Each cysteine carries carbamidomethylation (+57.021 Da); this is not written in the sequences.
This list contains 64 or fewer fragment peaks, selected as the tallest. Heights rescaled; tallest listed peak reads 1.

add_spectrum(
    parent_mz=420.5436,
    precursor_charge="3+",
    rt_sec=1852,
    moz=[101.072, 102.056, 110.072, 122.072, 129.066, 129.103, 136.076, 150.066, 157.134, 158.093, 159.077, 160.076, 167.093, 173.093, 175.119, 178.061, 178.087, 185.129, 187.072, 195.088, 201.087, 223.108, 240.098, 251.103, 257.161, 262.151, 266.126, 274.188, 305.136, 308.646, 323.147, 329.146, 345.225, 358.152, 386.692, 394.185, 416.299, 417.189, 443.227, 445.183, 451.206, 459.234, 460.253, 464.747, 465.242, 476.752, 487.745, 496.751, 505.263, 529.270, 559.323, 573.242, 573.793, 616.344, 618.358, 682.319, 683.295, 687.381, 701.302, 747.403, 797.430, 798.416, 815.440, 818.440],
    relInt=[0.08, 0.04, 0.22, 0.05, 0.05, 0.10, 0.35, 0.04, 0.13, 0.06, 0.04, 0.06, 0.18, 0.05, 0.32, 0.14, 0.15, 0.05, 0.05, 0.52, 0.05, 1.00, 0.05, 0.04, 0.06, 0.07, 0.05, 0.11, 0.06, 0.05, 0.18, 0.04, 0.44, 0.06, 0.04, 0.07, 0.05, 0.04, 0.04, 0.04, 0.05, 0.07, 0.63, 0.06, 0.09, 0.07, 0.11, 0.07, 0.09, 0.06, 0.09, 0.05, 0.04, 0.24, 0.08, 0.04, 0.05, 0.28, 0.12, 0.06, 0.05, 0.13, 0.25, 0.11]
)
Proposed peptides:
* SYGHQAGVDAVR, probability 0.99
Formula: C53H82N18O18
Precursor error: +2.8 ppm
Intensity explained: 76%
Cleavages seen: 10 of 11
Protein: Isoprenyl transferase (uppS, D8DZS1)
Position in protein: 33-44
Taxon: Segatella baroniae
What each peak is: 101.072 Q immonium; 110.072 H immonium; 129.066 int. AG; 136.076 Y immonium; 158.093 y1-NH3; 159.077 int. DA-CO; 167.093 int. GH-CO; 175.119 y1; 187.072 int. DA; 195.088 int. GH; 223.108 a2; 251.103 b2; 257.161 y2-NH3; 266.126 int. HQ; 274.188 y2; 323.147 int. GHQ; 345.225 y3; 358.152 int. YGH; 394.185 int. GHQA; 417.189 a4; 443.227 y4-NH3; 445.183 b4; 460.253 y4; 476.752 y9^2; 496.751 y10-NH3^2; 505.263 y10^2; 559.323 y5; 573.242 b5; 616.344 y6; 683.295 b7-H2O; 687.381 y7; 701.302 b7; 797.430 y8-H2O; 798.416 y8-NH3; 815.440 y8
Likely also present: IAEQAESDKLR (3+, m/z 420.56): 185.129 b2; 416.299 y3; 618.358 y5; 747.403 y6; 818.440 y7

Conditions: The sample originates from Segatella baroniae B14. Conditions of this sample: strain: B14; material: cells; medium: M2-B. The protease here was trypsin. MS/MS on Q Exactive HF, fragmentation by HCD.